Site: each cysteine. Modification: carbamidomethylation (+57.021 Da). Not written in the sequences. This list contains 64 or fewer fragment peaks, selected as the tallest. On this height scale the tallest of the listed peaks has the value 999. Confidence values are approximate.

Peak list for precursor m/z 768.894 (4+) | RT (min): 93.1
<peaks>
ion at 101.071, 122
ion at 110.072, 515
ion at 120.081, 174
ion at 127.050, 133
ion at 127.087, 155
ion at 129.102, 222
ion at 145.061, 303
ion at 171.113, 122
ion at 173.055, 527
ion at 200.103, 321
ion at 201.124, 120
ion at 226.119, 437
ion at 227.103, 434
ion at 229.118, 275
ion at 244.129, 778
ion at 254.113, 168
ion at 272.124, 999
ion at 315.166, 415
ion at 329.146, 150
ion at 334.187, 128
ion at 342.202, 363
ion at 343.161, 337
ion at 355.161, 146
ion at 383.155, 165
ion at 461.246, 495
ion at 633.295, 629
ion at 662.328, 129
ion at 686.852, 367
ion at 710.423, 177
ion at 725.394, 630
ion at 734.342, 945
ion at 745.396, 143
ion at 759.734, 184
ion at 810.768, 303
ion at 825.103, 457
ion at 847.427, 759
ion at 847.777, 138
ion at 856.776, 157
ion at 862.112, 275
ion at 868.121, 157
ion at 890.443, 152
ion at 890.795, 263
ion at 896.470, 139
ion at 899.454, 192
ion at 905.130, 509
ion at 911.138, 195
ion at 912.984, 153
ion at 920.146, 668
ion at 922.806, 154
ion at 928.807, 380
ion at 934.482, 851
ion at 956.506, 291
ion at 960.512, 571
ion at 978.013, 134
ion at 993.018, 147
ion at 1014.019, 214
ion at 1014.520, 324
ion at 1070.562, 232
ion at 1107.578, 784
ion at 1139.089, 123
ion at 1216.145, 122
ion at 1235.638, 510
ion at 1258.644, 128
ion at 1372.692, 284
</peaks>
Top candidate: N(deam)GVAQEPVHLDSPAIK(carb)HQFLLTGDTQGR, 99%
PTMs: deamidation on N1 and carbamylation on K16
Matched intensity: 71%
Cleavages seen: 19 of 27
Source protein: Alpha-1B-glycoprotein (A1BG, P04217)
Protein's organism: Homo sapiens
Measured neutral mass: 3071.547 Da
Fragment ions:
- 101.07: immonium Q
- 110.07: immonium H
- 120.08: immonium F
- 145.06: a(2)
- 171.11: VA internal
- 173.06: b(2)
- 200.10: AQ internal
- 201.12: LD-CO internal
- 227.10: EP internal
- 229.12: LD internal
- 244.13: a(3)
- 254.11: b(3)-H2O
- 272.12: b(3)
- 315.17: a(4)
- 329.15: AQE internal
- 334.19: PVH internal
- 343.16: b(4)
- 355.16: QEP internal
- 461.25: y(4)
- 633.30: y(6)
- 686.85: y(12)(2+)
- 734.34: y(7)
- 759.73: y(20)(3+)
- 825.10: y(22)(3+)
- 847.43: y(8)
- 868.12: y(23)(3+)
- 905.13: b(25)(3+)
- 912.98: y(16)(2+)
- 934.48: y(25)(3+)
- 956.51: y(17)(2+)
- 960.51: y(9)
- 1014.02: y(18)(2+)
- 1014.52: y(18)(2+) M+1
- 1070.56: y(19)(2+)
- 1107.58: y(10)
- 1139.09: y(20)(2+)
- 1235.64: y(11)
- 1372.69: y(12)

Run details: This one is from Homo sapiens. Experimental condition: extract: depleted plasma, basic reversed-phase peptide fraction; fraction: 1. Digestion: trypsin. Peptides were fragmented with HCD.